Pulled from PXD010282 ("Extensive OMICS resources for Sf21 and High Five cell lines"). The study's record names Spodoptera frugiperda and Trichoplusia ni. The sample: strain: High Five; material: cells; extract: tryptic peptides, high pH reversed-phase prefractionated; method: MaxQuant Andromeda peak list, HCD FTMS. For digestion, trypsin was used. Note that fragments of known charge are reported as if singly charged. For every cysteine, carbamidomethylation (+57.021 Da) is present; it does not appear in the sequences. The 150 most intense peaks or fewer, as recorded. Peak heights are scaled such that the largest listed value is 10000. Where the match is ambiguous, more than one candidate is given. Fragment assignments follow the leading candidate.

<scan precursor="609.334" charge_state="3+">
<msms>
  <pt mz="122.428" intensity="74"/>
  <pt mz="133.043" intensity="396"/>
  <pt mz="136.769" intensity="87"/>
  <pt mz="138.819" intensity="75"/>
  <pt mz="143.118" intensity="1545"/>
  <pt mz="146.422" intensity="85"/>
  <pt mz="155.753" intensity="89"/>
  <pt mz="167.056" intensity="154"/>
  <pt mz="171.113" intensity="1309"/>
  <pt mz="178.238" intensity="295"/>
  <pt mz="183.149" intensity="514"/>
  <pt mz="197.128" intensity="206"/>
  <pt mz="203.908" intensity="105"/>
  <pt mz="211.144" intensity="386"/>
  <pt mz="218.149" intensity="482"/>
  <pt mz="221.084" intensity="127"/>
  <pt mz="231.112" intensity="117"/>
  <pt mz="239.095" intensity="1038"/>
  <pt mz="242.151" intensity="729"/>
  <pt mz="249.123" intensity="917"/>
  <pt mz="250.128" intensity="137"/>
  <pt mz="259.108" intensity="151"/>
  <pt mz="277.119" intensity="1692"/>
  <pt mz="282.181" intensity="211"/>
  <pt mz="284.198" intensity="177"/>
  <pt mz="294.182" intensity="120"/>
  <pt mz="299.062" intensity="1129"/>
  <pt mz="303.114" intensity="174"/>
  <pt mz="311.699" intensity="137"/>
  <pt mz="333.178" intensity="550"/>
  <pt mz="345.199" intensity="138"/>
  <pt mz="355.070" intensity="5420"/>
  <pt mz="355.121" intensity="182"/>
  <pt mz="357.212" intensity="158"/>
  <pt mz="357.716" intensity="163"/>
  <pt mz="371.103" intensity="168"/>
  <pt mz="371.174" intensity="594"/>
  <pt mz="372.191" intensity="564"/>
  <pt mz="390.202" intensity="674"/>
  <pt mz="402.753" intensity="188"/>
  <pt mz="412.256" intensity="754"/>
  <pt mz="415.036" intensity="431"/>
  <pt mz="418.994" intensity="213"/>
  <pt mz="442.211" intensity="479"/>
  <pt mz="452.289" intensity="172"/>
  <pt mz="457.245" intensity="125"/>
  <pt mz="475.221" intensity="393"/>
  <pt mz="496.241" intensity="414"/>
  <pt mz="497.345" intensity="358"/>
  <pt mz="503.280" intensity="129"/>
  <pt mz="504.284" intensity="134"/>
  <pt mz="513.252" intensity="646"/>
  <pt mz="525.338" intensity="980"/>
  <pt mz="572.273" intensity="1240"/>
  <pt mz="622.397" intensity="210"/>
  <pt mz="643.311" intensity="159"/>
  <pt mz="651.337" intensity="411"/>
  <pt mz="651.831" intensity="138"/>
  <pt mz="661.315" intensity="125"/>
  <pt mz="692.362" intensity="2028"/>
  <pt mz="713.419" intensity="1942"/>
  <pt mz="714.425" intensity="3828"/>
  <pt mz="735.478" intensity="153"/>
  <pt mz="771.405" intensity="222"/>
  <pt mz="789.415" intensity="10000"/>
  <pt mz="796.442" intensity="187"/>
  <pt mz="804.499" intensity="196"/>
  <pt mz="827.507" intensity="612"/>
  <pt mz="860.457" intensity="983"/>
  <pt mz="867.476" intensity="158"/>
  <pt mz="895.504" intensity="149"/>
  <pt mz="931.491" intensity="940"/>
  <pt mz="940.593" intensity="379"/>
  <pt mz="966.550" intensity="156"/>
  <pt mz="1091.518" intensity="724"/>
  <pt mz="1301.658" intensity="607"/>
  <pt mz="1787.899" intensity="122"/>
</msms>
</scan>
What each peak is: 218.15 is y2+, 333.18 is y3+, 496.24 is y4+, 692.36 is y6+, 789.42 is y7+, 860.46 is y8+, 931.49 is y9+, 1091.52 is y10+, 1301.66 is y12+, 651.34 is y12++, 171.11 is b2+, 284.20 is b3+, 412.26 is b5+, 525.34 is b6+, 622.40 is b7+, 735.48 is b8+, 895.50 is b9+, 966.55 is b10+, 771.41 is y7-H2O+, 457.25 is y9-H2O++, 143.12 is a2+, 497.35 is a6+, 183.15 is LP-CO internal, 197.13 is PV internal, 211.14 is LP internal, 242.15 is LGA internal, 282.18 is ALP internal, 294.18 is PPV internal, 303.11 is CAA internal, 371.17 is PLC internal, 442.21 is PLCA internal, 475.22 is PVYD internal, 513.25 is PLCAA internal, 572.27 is PPVYD internal, 643.31 is PPVYDA internal, 133.04 is C(cam) immonium
Proposed peptides:
* AVLGALPLCAAPPVYDAK - 0.99
Mods: only the fixed ones; Chemical formula: C84H136N20O23S; Monoisotopic mass: 1824.9808 Da; Intensity explained: 56%; Backbone bonds with an ion: 13 of 17; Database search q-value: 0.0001; Source protein: Elongation factor 1-gamma (LOC113496222, A0A7E5VSE4); Species: Trichoplusia ni; Precursor neutral mass: 1824.980 Da; Residues whose order the peaks leave open: A1-V2, G4-A5, P13-V14, A17-K18